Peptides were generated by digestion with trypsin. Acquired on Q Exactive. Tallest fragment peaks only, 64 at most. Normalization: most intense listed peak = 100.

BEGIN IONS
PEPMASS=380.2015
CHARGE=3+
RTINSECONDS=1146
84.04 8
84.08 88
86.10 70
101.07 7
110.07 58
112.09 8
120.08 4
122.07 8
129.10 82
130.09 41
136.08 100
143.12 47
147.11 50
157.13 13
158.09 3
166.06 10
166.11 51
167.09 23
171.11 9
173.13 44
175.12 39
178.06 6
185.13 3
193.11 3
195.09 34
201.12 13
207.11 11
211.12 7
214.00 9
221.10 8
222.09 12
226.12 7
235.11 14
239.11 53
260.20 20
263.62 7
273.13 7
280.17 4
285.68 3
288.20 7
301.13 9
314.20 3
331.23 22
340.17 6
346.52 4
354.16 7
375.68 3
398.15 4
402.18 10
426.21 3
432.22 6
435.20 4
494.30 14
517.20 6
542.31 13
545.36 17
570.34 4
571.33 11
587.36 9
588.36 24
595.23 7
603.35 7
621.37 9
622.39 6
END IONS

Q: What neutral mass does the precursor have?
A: 1137.583 Da = 3 × (m/z − 1.00728).

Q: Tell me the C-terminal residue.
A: Lysine (K)

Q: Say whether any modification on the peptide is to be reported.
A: The answer is no.

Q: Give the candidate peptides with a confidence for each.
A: THYDKYALK
Confidence: 0.99
Competing matches: none found

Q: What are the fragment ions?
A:
| m/z | ion |
|---|---|
| 136.08 | immonium Y |
| 84.08 | immonium K-17 |
| 129.10 | y1-18 |
| 86.10 | immonium L/I |
| 110.07 | immonium H |
| 239.11 | b2 |
| 147.11 | y1 |
| 130.09 | y1-17 |
| 331.23 | y3 |
| 260.20 | y2 |
| 494.30 | y4 |
| 402.18 | b3 |
| 221.10 | b2-18 |
| 211.12 | a2 |
| 622.39 | y5 |
| 517.20 | b4 |
| 346.52 | y8^3 |